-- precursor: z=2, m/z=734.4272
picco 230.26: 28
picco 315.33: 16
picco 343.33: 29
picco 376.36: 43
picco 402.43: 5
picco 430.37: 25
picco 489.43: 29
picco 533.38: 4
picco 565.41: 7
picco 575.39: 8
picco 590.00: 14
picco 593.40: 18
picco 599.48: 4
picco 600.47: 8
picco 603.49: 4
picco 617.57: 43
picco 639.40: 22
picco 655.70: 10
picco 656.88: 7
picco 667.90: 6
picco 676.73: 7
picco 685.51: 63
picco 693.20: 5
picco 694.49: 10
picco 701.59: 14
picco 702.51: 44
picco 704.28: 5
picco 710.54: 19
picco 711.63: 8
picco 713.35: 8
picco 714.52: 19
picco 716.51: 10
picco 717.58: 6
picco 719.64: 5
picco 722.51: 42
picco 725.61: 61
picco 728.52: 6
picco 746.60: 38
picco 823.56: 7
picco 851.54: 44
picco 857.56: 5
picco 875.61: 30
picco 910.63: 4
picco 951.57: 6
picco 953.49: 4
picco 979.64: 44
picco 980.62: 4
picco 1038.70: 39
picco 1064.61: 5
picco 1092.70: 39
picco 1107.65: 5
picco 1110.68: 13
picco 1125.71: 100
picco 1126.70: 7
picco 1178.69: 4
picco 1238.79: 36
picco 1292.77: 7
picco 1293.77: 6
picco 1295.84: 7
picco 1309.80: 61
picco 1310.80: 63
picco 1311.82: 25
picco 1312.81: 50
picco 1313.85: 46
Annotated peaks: 376.36 y1, 489.43 y2, 617.57 y3, 746.60 y4, 875.61 y5, 1038.70 y6, 1125.71 y7, 343.33 b1, 430.37 b2, 593.40 b3, 722.51 b4, 851.54 b5, 979.64 b6, 1092.70 b7, 599.48 y3-H2O, 600.47 y3-NH3, 728.52 y4-H2O, 857.56 y5-H2O, 1107.65 y7-H2O, 575.39 b3-H2O, 315.33 a1, 402.43 a2, 565.41 a3, 694.49 a4, 823.56 a5, 951.57 a6, 1064.61 a7, 725.61 p-H2O²⁺, 980.62 b6 iso1, 1126.70 y7 iso1
Proposed sequence: (+229.16)-LSYEEQLK(+229.16)
Conf.: firm
Not ruled out: none found
Formula: C61[13C]8H112N12[15N]2O20
Monoisotopic mass: 1466.8386 Da
Precursor mass error: +0.8 ppm
Bonds covered: 7 of 7
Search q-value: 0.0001
Protein: tRNA (uracil-5-)-methyltransferase homolog B (TRMT2B, Q96GJ1)
Residues: 94-101
Species: Homo sapiens
Observed mass: 1466.840 Da
Order not fixed by the main ion series: none

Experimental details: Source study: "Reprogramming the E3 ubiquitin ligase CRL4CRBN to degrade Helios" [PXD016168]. The sample was obtained from Homo sapiens. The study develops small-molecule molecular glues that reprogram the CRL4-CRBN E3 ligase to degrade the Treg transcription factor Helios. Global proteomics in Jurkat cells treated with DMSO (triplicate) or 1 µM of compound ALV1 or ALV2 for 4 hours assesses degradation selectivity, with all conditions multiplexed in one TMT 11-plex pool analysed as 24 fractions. Conditions of this sample: run type: fraction series; strain: Jurkat; material: cells; health: T-cell acute lymphoblastic leukemia cell line; time: 4 hours; tmt channels: vehicle (DMSO) x3, ALV1 1 µM, ALV2 1 µM; fraction: 14. The protease here was trypsin. For these measurements the instrument was Orbitrap Fusion Lumos and fragmentation was done by CID. MS2 resolution: low (0.5 m/z tolerance).